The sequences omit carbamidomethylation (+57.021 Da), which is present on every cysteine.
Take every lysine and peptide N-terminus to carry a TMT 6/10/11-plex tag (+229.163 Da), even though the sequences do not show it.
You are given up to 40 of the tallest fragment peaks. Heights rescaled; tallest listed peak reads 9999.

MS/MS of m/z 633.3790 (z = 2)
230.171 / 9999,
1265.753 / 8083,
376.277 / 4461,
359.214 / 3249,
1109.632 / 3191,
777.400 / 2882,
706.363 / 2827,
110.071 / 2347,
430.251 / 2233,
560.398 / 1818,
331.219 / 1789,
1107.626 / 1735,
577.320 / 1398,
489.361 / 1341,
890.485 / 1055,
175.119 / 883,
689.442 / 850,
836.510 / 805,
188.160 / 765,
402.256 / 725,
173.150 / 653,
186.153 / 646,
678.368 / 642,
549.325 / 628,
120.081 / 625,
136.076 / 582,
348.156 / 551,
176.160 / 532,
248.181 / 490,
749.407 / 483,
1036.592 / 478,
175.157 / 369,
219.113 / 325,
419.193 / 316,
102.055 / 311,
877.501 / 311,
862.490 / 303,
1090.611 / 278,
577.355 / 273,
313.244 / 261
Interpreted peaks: 376.277 [y1+ +K] | 489.361 [y2+ +I] | 560.398 [y3+ +A] | 689.442 [y4+ +E] | 836.510 [y5+ +F] | 359.214 [b1+ +E] | 430.251 [b2+ +A] | 577.320 [b3+ +F] | 706.363 [b4+ +E] | 777.400 [b5+ +A] | 890.485 [b6+ +I] | 331.219 [a1+] | 402.256 [a2+] | 549.325 [a3+] | 678.368 [a4+] | 749.407 [a5+] | 862.490 [a6+] | 1265.753 [p+] | 219.113 [int AF] | 348.156 [int AFE] | 419.193 [int AFEA] | 102.055 [Imm-E] | 120.081 [Imm-F] | 230.171 [whole tag]
Best hit: EAFEAIK, probability 50%; else EAFEALK, probability 50%
Leucine and isoleucine cannot be told apart here.
Neutral mass: 1264.743 Da

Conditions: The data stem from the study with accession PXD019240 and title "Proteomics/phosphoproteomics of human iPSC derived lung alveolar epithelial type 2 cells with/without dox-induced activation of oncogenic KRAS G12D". The sample analysed here came from Homo sapiens. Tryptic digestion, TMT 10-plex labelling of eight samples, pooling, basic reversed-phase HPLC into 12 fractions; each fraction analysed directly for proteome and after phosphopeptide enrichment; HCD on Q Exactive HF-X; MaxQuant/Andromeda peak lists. The sample: strain: iPSC line with NKX2-1 GFP and SFTPC tdTomato reporters; material: iPSC-derived alveolar epithelial type 2 cells; genotype: doxycycline-inducible KRAS G12D in AAVS1; extract: whole proteome; tmt mix: doxycycline vs vehicle. Proteolysis was carried out with trypsin. Spectrometer: Q Exactive HF-X. Processing: isotope clusters collapsed and converted to charge 1; other peaks left as measured.